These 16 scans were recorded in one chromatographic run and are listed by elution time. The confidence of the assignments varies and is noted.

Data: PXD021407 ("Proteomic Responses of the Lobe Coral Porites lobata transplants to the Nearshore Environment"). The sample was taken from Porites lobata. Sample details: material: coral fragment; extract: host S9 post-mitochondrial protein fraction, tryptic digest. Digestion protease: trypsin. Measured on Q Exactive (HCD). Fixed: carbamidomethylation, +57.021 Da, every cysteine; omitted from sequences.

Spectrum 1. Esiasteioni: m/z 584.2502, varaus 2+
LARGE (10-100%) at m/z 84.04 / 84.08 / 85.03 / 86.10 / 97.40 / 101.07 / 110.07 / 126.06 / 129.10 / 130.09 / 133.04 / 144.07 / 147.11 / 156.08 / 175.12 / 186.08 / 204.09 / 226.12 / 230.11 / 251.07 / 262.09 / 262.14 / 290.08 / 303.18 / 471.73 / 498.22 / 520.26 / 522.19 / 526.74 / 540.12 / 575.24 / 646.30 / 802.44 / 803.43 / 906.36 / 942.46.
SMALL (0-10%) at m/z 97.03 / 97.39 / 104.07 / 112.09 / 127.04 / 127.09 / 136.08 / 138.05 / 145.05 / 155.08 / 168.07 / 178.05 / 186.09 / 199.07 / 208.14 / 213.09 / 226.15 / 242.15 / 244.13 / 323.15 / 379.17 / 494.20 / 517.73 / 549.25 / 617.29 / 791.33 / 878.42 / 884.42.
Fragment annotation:
m/z 147.11: y1 +K
m/z 262.14: y2 +D
m/z 549.25: y5 +TAD
m/z 646.30: y6 +P
m/z 498.22: y9++ +PDH
m/z 526.74: y10++ +G
m/z 522.19: b5
m/z 791.33: b8 +PTA
m/z 906.36: b9 +D
m/z 129.10: y1-H2O
m/z 130.09: y1-NH3
m/z 244.13: y2-H2O
m/z 517.73: y10-H2O++
m/z 494.20: a5
m/z 575.24: prec-H2O++
m/z 84.08: K-NH3 immonium
m/z 110.07: H immonium
Best candidate: DGPDHPTADDK [0.95]
Intensity explained: 48% | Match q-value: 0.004

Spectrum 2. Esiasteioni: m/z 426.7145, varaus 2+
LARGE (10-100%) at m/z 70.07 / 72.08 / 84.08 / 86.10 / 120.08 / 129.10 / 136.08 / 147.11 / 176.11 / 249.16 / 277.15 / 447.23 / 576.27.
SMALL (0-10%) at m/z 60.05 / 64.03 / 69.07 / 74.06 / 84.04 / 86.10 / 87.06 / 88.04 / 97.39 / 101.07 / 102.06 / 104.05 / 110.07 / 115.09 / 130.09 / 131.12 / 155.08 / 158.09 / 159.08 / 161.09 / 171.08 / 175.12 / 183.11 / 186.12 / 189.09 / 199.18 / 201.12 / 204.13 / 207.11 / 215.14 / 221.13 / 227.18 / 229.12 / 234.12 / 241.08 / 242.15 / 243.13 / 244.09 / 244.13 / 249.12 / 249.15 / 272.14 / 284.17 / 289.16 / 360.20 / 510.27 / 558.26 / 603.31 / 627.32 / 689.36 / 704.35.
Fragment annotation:
m/z 175.12: y1 +R
m/z 289.16: y3 +GG
m/z 360.20: y4 +A
m/z 447.23: y5 +S
m/z 576.27: y6 +E
m/z 689.36: y7 +I
m/z 277.15: b2 +YI
m/z 158.09: y1-NH3
m/z 272.14: y3-NH3
m/z 558.26: y6-H2O
m/z 249.16: a2
m/z 159.08: internal SA
m/z 215.14: internal IE-CO
m/z 243.13: internal IE
m/z 60.05: S immonium
m/z 84.04: E-H2O immonium
m/z 86.10: L/I immonium
m/z 102.06: E immonium
m/z 136.08: Y immonium
Best candidate: YIESAGGR [0.95]
Intensity explained: 59% | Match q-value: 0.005

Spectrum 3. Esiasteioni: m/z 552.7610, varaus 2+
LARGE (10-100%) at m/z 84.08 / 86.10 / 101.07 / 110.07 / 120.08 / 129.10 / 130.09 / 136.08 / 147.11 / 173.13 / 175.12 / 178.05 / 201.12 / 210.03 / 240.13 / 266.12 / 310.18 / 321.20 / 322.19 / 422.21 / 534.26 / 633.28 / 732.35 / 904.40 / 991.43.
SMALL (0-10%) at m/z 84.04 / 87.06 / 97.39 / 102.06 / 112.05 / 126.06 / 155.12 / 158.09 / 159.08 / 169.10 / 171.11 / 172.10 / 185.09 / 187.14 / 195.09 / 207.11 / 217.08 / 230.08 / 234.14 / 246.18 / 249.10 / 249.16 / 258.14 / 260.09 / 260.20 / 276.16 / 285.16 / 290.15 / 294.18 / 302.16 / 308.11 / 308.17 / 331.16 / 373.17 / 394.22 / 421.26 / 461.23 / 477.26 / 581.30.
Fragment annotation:
m/z 147.11: y1 +K
m/z 276.16: y2 +E
m/z 461.23: y5 +GGA
m/z 633.28: y7 +GD
m/z 732.35: y8 +V
m/z 904.40: y10 +GD
m/z 991.43: y11 +S
m/z 201.12: b2 +LS
m/z 258.14: b3 +G
m/z 373.17: b4 +D
m/z 129.10: y1-H2O
m/z 130.09: y1-NH3
m/z 240.13: b3-H2O
m/z 173.13: a2
m/z 230.08: internal GDG
m/z 260.09: internal SGD
m/z 84.04: E-H2O immonium
m/z 84.08: K-NH3 immonium
m/z 86.10: L/I immonium
m/z 102.06: E immonium
Best candidate: LSGDVGDGGAEK [0.98]
Intensity explained: 45% | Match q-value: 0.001

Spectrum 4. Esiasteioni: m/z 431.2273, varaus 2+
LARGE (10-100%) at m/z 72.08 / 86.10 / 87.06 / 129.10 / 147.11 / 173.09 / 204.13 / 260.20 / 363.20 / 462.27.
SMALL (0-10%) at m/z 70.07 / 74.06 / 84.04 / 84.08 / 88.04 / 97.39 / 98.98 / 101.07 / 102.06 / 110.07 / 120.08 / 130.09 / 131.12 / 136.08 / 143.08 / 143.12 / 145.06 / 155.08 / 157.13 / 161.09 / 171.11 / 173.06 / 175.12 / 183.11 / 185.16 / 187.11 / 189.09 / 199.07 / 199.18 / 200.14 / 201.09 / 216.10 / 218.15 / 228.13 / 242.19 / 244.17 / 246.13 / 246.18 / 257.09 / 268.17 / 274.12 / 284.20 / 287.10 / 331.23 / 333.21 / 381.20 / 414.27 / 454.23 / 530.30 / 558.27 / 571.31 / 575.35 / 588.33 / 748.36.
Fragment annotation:
m/z 147.11: y1 +K
m/z 218.15: y2 +A
m/z 331.23: y3 +L
m/z 588.33: y5 +QE
m/z 748.36: y6 +C
m/z 274.12: b2 +LC
m/z 129.10: y1-H2O
m/z 130.09: y1-NH3
m/z 200.14: y2-H2O
m/z 571.31: y5-NH3
m/z 246.13: a2
m/z 84.04: E-H2O immonium
m/z 84.08: K-NH3 immonium
m/z 86.10: L/I immonium
m/z 101.07: Q immonium
m/z 102.06: E immonium
Best candidate: LCQELAK [0.85]
Intensity explained: 43% | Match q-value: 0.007
Probably mixed in: DGNLVTSR, charge 2, m/z 431.23; its peaks: b2 173.06, y1 175.12, b3 287.10, y3 363.20, y4 462.27, y5 575.35

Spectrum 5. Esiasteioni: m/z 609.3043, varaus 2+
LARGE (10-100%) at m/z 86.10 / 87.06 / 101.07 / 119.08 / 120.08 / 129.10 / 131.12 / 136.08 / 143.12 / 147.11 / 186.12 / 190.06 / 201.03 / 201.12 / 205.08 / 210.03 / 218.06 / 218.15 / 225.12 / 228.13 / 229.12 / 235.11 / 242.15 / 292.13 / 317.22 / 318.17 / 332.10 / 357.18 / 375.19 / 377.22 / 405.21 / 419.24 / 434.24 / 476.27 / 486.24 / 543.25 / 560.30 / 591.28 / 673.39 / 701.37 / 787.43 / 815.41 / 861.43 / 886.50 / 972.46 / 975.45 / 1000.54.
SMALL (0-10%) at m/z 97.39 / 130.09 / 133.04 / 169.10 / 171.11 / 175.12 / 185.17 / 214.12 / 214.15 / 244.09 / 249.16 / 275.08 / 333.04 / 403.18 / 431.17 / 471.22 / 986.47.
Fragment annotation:
m/z 147.11: y1 +K
m/z 218.15: y2 +A
m/z 317.22: y3 +V
m/z 560.30: y5 +NE
m/z 673.39: y6 +I
m/z 787.43: y7 +N
m/z 886.50: y8 +V
m/z 1000.54: y9 +N
m/z 218.06: b2 +GC
m/z 332.10: b3 +N
m/z 431.17: b4 +V
m/z 129.10: y1-H2O
m/z 130.09: y1-NH3
m/z 201.12: y2-NH3
m/z 190.06: a2
m/z 403.18: a4
m/z 357.18: internal INE
m/z 471.22: internal NINE
m/z 86.10: L/I immonium
m/z 87.06: N immonium
m/z 133.04: C(cam) immonium
Best candidate: GCNVNINEVAK [0.90]
Intensity explained: 38% | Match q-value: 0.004

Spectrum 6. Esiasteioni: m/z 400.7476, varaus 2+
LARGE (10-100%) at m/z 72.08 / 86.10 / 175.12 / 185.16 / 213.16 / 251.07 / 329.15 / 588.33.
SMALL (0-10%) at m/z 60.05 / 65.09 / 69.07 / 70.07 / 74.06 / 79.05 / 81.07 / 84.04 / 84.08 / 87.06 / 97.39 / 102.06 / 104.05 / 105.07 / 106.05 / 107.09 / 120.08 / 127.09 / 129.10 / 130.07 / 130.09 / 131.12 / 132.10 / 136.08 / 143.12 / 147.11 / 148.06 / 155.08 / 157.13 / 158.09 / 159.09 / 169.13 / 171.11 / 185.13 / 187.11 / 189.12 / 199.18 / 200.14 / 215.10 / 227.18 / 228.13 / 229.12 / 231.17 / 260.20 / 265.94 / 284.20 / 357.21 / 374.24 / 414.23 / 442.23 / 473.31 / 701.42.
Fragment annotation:
m/z 147.11: y1 +K
m/z 260.20: y2 +I
m/z 374.24: y3 +N
m/z 473.31: y4 +V
m/z 588.33: y5 +D
m/z 701.42: y6 +I
m/z 213.16: b2 +VI
m/z 129.10: y1-H2O
m/z 130.09: y1-NH3
m/z 357.21: y3-NH3
m/z 185.16: a2
m/z 187.11: internal DV-CO
m/z 200.14: internal NI-CO
m/z 215.10: internal DV
m/z 228.13: internal NI
m/z 229.12: internal ID
m/z 329.15: internal DVN
m/z 442.23: internal IDVN
m/z 72.08: V immonium
m/z 84.08: K-NH3 immonium
m/z 86.10: L/I immonium
m/z 87.06: N immonium
Best candidate: VIDVNIK [0.95]
Intensity explained: 74% | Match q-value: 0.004

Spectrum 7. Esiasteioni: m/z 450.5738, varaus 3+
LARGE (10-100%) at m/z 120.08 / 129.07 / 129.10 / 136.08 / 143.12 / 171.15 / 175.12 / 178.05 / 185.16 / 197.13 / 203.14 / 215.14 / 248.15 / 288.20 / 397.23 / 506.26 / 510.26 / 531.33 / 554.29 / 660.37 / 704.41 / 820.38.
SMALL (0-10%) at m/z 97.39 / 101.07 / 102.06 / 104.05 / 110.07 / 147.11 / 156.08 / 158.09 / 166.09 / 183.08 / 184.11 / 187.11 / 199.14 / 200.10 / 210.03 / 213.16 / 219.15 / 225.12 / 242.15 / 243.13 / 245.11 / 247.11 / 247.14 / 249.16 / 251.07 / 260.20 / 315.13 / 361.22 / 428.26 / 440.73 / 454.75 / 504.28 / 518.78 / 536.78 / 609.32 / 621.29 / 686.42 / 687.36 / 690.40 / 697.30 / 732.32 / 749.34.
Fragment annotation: nothing assigned
Best candidate: no peptide assigned

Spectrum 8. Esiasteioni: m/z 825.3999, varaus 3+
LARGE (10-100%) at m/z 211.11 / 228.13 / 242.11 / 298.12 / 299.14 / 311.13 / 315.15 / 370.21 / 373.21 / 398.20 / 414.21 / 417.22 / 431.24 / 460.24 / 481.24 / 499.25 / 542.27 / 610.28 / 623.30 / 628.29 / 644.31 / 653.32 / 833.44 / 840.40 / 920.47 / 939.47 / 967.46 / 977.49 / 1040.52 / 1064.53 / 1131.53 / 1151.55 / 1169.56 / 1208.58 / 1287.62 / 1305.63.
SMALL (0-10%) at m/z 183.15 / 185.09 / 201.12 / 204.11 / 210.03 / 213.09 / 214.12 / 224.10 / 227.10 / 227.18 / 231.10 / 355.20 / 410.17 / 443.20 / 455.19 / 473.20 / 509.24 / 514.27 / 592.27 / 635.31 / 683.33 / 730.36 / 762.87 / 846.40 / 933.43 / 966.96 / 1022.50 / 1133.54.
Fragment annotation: nothing assigned
Best candidate: none found

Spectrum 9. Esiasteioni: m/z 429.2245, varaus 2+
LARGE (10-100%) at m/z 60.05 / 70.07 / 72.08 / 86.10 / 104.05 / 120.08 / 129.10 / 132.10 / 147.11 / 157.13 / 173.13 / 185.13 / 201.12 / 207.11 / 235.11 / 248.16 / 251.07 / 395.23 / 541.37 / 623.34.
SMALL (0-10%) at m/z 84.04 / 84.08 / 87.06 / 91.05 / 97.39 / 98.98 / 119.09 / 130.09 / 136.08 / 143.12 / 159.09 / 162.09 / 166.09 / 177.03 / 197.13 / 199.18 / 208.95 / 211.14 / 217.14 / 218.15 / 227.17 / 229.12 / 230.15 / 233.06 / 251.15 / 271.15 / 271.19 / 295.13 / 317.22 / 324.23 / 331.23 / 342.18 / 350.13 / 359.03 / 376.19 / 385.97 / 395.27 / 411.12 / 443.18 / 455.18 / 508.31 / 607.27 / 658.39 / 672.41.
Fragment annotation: nothing assigned
Best candidate: unidentified

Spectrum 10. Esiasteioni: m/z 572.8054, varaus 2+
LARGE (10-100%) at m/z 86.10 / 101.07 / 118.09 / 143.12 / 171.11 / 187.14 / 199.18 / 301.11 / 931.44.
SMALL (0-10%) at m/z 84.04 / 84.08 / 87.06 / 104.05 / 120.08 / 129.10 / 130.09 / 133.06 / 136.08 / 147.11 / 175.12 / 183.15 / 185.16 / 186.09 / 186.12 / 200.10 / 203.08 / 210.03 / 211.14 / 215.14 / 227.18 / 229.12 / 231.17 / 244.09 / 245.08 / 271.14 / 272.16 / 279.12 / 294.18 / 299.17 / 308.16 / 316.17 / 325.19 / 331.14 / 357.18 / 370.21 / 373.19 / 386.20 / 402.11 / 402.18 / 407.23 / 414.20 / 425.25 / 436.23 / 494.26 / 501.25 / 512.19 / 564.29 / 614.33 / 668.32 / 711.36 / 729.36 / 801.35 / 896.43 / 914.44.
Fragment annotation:
m/z 118.09: y1 +V
m/z 231.17: y2 +L
m/z 171.11: b2 +VA
m/z 299.17: b3 +Q
m/z 370.21: b4 +A
m/z 501.25: b5 +M
m/z 614.33: b6 +I
m/z 729.36: b7 +D
m/z 914.44: b9 +QG
m/z 711.36: b7-H2O
m/z 896.43: b9-H2O
m/z 143.12: a2
m/z 564.29: prec-NH3++
m/z 186.09: internal QG
m/z 200.10: internal AQ
m/z 203.08: internal AM
m/z 229.12: internal ID
m/z 244.09: internal DQ
m/z 271.14: internal AQA
m/z 301.11: internal DQG
m/z 316.17: internal AMI
m/z 331.14: internal QAM
m/z 357.18: internal IDQ
m/z 402.18: internal AQAM
m/z 414.20: internal IDQG
m/z 84.04: Q-NH3 immonium
m/z 86.10: L/I immonium
m/z 101.07: Q immonium
m/z 104.05: M immonium
Best candidate: VAQAMIDQGLV [0.95]
Intensity explained: 60% | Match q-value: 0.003

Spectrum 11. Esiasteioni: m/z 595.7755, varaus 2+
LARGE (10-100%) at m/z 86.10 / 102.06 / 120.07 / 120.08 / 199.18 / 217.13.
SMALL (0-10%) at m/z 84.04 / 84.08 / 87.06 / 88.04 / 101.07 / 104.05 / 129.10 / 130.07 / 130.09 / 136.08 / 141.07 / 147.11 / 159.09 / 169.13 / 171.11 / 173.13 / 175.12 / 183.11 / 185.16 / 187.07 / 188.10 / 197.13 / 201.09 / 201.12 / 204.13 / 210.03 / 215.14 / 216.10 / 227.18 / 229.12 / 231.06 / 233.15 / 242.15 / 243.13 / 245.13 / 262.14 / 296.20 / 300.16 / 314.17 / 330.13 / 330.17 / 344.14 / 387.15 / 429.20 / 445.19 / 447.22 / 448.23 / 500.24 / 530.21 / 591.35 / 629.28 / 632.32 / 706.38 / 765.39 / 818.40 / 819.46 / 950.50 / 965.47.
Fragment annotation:
m/z 120.07: y1 +T
m/z 233.15: y2 +L
m/z 187.07: b2 +AD
m/z 300.16: b3 +I
m/z 429.20: b4 +E
m/z 500.24: b5 +A
m/z 629.28: b6 +E
m/z 102.06: y1-H2O
m/z 215.14: y2-H2O
m/z 330.17: y3-H2O
m/z 445.19: y4-H2O
m/z 201.09: internal EA
m/z 201.12: internal DI-CO
m/z 229.12: internal DI
m/z 231.06: internal DD
m/z 243.13: internal IE
m/z 314.17: internal IEA
m/z 330.13: internal EAE
m/z 344.14: internal EVD
m/z 84.04: E-H2O immonium
m/z 86.10: L/I immonium
m/z 88.04: D immonium
Best candidate: ADIEAEVDDLT [0.95]
Intensity explained: 53% | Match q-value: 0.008
Probably mixed in: AGIMLDPTFVK, charge 2, m/z 596.33; its peaks: y1 147.11, b3 242.15, y5 591.35, y6 706.38, y7 819.46, y8 950.50

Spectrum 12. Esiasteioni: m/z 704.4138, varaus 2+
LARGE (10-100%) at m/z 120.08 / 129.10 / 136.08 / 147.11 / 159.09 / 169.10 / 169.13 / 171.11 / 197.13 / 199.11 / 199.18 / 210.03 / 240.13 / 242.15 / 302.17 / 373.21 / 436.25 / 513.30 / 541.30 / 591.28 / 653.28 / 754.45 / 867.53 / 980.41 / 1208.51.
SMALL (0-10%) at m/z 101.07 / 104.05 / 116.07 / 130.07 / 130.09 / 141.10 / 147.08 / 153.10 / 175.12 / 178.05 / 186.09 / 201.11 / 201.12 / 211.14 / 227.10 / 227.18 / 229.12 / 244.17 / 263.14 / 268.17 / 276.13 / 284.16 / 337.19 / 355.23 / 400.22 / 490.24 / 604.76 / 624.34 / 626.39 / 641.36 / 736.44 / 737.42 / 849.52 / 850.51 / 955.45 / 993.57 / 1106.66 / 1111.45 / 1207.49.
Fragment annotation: nothing assigned
Best candidate: none found

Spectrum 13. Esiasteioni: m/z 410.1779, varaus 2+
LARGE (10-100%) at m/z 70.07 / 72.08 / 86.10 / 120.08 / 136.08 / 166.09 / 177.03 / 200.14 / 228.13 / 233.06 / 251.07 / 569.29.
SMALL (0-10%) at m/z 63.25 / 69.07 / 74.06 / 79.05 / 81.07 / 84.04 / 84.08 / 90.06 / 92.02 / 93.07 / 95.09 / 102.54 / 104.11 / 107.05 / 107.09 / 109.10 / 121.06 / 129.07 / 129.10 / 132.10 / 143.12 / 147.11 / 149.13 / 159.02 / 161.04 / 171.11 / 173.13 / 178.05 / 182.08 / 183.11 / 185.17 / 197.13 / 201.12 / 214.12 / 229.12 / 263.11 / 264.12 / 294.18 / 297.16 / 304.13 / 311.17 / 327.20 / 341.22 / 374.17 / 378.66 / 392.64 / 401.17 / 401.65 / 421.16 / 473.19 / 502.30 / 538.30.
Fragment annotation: nothing assigned
Best candidate: no confident match

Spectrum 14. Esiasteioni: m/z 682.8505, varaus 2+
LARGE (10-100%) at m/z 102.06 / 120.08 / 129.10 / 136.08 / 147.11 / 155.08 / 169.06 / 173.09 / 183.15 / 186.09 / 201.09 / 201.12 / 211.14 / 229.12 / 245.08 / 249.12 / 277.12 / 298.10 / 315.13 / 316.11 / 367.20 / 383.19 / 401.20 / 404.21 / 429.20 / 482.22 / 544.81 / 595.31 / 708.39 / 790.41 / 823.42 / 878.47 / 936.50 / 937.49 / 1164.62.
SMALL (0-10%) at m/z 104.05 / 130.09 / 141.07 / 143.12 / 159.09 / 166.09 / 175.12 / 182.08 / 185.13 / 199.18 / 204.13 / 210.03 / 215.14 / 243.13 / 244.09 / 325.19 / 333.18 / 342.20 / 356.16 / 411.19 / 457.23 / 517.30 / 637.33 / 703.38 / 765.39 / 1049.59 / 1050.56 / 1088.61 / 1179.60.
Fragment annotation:
m/z 147.11: y1 +K
m/z 367.20: y3 +GY
m/z 482.22: y4 +D
m/z 595.31: y5 +I
m/z 708.39: y6 +I
m/z 823.42: y7 +D
m/z 936.50: y8 +I
m/z 1049.59: y9 +I
m/z 1164.62: y10 +D
m/z 201.09: b2 +AE
m/z 316.11: b3 +D
m/z 429.20: b4 +I
m/z 129.10: y1-H2O
m/z 130.09: y1-NH3
m/z 298.10: b3-H2O
m/z 411.19: b4-H2O
m/z 173.09: a2
m/z 401.20: a4
m/z 201.12: internal DI-CO
m/z 229.12: internal DI
m/z 245.08: internal ED
m/z 342.20: internal DII
m/z 457.23: internal DIID
m/z 102.06: E immonium
m/z 136.08: Y immonium
Best candidate: AEDIIDIIDGYK [0.99]
Intensity explained: 60% | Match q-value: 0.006
Probably mixed in: ANELFSWLAEGK, charge 2, m/z 682.85; its peaks: b2 186.09, y2 204.13, b3 315.13, y3 333.18, y4 404.21, y5 517.30, y6 703.38, y7 790.41, y9 1050.56, y10 1179.60

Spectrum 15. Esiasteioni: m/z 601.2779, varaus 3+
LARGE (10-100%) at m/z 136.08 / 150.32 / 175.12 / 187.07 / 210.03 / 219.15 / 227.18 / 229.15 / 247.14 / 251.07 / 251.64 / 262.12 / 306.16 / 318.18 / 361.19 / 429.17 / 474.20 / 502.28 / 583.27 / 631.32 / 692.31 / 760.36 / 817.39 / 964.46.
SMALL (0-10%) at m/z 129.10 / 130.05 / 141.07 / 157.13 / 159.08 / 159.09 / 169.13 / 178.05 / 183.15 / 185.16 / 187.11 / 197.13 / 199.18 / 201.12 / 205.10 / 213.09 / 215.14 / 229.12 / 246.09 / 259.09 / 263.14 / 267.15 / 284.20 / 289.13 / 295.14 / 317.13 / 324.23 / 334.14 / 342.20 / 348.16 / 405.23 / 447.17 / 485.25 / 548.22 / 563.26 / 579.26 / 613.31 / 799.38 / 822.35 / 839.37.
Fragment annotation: nothing assigned
Best candidate: unidentified

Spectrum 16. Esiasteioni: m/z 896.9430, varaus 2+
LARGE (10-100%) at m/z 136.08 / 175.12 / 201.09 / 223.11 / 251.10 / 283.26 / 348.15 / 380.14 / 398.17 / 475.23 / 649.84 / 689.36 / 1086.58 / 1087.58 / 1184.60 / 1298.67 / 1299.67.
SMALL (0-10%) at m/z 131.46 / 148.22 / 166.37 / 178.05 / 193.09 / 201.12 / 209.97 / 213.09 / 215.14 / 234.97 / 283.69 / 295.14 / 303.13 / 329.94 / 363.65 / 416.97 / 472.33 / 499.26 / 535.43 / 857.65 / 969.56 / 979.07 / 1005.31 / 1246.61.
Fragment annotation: nothing assigned
Best candidate: unknown